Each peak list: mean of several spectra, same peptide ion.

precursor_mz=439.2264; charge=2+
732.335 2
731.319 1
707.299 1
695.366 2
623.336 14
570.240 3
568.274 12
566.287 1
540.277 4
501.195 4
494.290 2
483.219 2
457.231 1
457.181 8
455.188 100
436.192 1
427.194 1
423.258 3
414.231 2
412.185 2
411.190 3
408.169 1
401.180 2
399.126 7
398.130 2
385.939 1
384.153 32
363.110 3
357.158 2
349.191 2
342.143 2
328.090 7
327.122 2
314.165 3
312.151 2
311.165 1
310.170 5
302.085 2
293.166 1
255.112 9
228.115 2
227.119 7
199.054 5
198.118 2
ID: AGYYLYK (80%); or anything else (20%)
Peak identities:
310.170  y2
384.153  internal GYY
423.258  y3
427.194  a4
455.188  b4
540.277  a5
568.274  b5
731.319  b6
732.335  y5-NH3

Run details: The sample derives from Zea mays. Precursor fragmentation: CID.